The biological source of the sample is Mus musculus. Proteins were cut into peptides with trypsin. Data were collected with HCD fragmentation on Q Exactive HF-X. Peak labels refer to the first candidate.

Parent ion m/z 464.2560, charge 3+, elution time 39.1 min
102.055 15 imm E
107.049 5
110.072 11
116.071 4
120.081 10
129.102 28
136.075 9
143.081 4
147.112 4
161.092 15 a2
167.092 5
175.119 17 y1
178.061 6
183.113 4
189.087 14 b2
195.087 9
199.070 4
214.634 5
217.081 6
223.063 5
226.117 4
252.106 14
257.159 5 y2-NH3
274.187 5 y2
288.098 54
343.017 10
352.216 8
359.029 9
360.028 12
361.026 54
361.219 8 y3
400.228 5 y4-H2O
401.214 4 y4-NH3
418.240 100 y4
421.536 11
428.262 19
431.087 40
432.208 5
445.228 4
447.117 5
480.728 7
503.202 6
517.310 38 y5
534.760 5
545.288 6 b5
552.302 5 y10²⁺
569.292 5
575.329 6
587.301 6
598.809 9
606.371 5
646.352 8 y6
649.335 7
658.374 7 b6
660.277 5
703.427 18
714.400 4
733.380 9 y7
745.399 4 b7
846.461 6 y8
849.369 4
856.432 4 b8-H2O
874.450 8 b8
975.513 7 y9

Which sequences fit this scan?
  TSVKELSEVGSVR	confident

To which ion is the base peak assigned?
Peak m/z 418.240 -> y4: the last 4 residues (GSVR), charge 1+.

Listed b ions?
b2, b5, b6, b7 and b8.